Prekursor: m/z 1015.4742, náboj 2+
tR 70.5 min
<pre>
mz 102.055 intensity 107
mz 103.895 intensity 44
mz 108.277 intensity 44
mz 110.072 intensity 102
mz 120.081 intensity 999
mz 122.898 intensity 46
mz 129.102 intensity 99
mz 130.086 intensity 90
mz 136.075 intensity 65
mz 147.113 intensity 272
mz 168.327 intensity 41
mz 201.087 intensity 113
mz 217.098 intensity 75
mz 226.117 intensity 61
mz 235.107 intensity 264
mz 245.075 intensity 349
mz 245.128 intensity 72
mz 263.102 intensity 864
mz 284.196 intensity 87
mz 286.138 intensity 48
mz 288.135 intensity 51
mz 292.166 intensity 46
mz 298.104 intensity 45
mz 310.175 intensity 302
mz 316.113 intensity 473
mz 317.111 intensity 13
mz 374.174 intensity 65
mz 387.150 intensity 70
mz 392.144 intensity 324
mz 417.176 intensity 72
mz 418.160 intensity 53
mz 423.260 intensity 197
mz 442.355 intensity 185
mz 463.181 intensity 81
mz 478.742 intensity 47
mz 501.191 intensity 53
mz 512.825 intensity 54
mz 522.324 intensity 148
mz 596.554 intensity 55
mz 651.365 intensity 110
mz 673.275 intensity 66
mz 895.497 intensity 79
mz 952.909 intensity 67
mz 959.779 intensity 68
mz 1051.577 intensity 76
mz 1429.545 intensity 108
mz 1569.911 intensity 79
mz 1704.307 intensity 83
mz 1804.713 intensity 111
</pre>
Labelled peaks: 102.055 -> Imm-E, 120.081 -> Imm-F, 129.102 -> y1-H2O+, 130.086 -> y1-NH3+, 136.075 -> Imm-Y, 147.113 -> y1+, 201.087 -> internal EA, 235.107 -> a2+, 245.075 -> internal DE, 263.102 -> b2+, 286.138 -> internal EGV, 288.135 -> internal GVM, 292.166 -> y2-H2O+, 298.104 -> internal DEA-H2O, 310.175 -> y2+, 316.113 -> internal DEA, 317.111 -> internal GGSD, 374.174 -> internal MLE, 387.150 -> internal DEAA, 392.144 -> b3+, 417.176 -> internal EGVM, 423.260 -> y3+, 463.181 -> b4+, 522.324 -> y4+, 651.365 -> y5+, 895.497 -> y7+, 1051.577 -> y9+
Ranking: {"FDEAAGGSDEGVMLEVLYK": 0.99}
Modifications: none | Monoisotopic mass: 2028.9350 Da | Mass error: -0.6 ppm | Precursor neutral mass: 2028.934 Da

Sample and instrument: Sample details: material: cell pellet. Proteins were proteolysed with trypsin. Instrument for these spectra: Q Exactive.